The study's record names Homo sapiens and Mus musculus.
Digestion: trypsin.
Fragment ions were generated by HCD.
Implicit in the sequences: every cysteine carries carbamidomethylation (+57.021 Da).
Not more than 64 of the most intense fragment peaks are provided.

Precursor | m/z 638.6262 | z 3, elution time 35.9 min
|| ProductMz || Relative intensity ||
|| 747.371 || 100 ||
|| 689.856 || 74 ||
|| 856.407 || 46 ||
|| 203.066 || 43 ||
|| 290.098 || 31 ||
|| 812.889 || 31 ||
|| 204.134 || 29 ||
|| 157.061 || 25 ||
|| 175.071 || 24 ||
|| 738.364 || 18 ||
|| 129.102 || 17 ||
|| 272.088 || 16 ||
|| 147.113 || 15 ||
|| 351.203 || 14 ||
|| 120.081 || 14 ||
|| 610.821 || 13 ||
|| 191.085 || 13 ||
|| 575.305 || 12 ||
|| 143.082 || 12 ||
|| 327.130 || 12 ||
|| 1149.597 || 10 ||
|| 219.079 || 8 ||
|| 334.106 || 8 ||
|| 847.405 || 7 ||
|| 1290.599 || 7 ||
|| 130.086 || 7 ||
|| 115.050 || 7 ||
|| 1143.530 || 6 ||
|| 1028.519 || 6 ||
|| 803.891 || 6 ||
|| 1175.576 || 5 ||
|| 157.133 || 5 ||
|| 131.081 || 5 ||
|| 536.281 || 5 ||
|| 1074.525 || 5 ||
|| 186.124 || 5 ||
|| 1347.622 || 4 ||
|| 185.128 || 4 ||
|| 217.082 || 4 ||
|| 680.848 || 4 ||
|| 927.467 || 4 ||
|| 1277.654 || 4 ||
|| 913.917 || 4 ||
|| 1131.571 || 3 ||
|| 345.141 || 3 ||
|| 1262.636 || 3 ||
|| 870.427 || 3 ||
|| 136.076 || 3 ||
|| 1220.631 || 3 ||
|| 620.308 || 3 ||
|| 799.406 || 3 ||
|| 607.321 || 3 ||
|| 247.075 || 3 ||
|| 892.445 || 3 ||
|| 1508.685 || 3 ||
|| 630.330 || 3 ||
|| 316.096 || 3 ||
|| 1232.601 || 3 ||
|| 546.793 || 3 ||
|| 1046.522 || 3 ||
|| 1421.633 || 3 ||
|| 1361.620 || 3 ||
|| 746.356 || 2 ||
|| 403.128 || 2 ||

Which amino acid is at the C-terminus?
Lysine, symbol K.

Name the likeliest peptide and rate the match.
SDSMDTGAGSIREAGGAFGK (99%)

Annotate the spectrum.
147.113 -> y1, 204.134 -> y2, 351.203 -> y3, 536.281 -> y6, 607.321 -> y7, 546.793 -> y11 2+, 1149.597 -> y12, 575.305 -> y12 2+, 1220.631 -> y13, 610.821 -> y13 2+, 1277.654 -> y14, 689.856 -> y15 2+, 747.371 -> y16 2+, 812.889 -> y17 2+, 856.407 -> y18 2+, 913.917 -> y19 2+, 203.066 -> b2, 290.098 -> b3, 129.102 -> y1-H2O, 130.086 -> y1-NH3, 186.124 -> y2-H2O, 630.330 -> y14-H2O 2+, 680.848 -> y15-H2O 2+, 738.364 -> y16-H2O 2+, 803.891 -> y17-H2O 2+, 847.405 -> y18-H2O 2+, 272.088 -> b3-H2O, 403.128 -> b4-H2O, 175.071 -> a2, 115.050 -> internal GG, 191.085 -> internal SM-CO, 217.082 -> internal DT, 219.079 -> internal SM, 247.075 -> internal MD, 316.096 -> internal DSM-H2O, 334.106 -> internal DSM, 345.141 -> internal DTGA, 120.081 -> Imm-F

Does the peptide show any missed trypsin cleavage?
Number missed: 1, directly after R12.

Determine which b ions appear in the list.
b2 and b3.

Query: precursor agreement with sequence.
Expected m/z 638.6268; deviation -0.9 ppm.

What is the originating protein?
ATPase inhibitor, mitochondrial (Atp5if1, O35143, Mus musculus), residues 30 to 49.